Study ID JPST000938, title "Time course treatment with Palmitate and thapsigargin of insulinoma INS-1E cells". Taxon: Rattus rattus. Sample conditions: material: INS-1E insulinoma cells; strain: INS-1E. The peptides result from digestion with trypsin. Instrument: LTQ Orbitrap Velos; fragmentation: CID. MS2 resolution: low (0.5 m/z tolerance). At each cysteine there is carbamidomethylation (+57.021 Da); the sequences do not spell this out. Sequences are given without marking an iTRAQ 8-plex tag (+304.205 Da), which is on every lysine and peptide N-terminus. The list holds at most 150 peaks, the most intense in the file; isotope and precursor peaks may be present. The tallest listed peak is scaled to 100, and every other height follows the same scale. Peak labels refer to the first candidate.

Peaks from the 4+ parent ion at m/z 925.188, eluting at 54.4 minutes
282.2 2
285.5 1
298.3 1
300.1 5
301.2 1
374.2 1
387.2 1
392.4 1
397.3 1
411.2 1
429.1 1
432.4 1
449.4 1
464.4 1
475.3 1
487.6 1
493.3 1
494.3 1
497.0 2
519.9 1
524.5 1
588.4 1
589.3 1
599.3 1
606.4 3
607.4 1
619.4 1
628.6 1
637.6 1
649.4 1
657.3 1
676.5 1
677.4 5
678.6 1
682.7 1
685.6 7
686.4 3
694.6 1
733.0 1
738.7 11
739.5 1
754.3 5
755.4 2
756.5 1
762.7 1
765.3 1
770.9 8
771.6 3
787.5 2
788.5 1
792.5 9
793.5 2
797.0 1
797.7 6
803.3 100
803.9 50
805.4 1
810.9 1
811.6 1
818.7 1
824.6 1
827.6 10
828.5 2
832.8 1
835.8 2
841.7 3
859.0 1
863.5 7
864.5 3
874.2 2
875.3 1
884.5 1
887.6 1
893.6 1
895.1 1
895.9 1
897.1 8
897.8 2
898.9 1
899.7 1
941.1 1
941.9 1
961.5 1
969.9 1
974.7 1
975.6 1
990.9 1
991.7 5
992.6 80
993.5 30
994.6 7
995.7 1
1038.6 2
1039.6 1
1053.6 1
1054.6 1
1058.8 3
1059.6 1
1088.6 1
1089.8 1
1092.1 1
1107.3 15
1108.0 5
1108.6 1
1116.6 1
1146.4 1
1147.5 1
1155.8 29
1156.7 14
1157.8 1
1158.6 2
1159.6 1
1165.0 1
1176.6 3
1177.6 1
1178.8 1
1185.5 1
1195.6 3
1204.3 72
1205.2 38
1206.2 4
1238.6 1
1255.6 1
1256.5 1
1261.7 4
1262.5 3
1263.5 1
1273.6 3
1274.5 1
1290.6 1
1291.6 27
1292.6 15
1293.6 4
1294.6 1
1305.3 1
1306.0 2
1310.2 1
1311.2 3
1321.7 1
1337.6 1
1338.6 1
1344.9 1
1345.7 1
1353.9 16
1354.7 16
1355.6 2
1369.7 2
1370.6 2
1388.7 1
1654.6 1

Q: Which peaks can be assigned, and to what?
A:
b3+ 606.4
b3+ isotope 607.4
b4+ 677.4
b4+ isotope 678.6
y12++ 685.6
y19+++ 738.7
y20+++ 770.9
b5+ 792.5
b5+ isotope 793.5
y21+++ 803.3
y14++ 827.6
b6+ 863.5
b6+ isotope 864.5
b7+ 992.6
b7+ isotope 993.5
y18++ 1058.8
y19++ 1107.3
y20++ 1155.8
b9+ 1176.6
b9+ isotope 1177.6
y21++ 1204.3
b10-H2O+ 1273.6
b10-H2O+ isotope 1274.5
b10+ 1291.6
b10+ isotope 1292.6
y24++ 1353.9

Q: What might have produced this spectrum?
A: STLADAEPSDPPPPYSDFHPNNQESTLSHSR
Probability: 0.99